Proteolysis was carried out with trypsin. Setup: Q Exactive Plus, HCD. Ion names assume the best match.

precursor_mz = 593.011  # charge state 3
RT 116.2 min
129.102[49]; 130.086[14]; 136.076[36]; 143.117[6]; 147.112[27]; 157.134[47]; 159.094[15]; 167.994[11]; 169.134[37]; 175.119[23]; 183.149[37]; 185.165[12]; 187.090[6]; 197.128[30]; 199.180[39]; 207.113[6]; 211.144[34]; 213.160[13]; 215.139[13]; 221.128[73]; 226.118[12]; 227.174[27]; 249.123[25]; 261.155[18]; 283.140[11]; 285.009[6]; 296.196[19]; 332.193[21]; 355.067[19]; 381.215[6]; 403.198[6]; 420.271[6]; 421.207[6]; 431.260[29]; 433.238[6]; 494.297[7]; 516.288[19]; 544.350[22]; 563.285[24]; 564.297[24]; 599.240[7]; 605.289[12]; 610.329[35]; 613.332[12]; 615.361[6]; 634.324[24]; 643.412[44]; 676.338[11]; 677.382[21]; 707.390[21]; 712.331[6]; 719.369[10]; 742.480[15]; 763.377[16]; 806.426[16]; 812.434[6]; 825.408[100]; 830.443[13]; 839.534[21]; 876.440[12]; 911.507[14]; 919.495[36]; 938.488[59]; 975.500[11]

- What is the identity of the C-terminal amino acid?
  Lysine (K)

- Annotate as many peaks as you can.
  - 147.112: y1 +K
- 261.155: y2 +N
- 332.193: y3 +A
- 431.260: y4 +V
- 544.350: y5 +I
- 643.412: y6 +V
- 742.480: y7 +V
- 839.534: y8 +P
- 420.271: y8^2
- 227.174: b2 +LL
- 613.332: b5 +DRD
- 825.408: b7 +PD
- 938.488: b8 +L
- 129.102: y1-18
- 130.086: y1-17
- 199.180: a2
- 296.196: internal-PVV

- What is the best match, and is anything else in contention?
  LLDRDPDLPVVIVANK
Confidence: 99%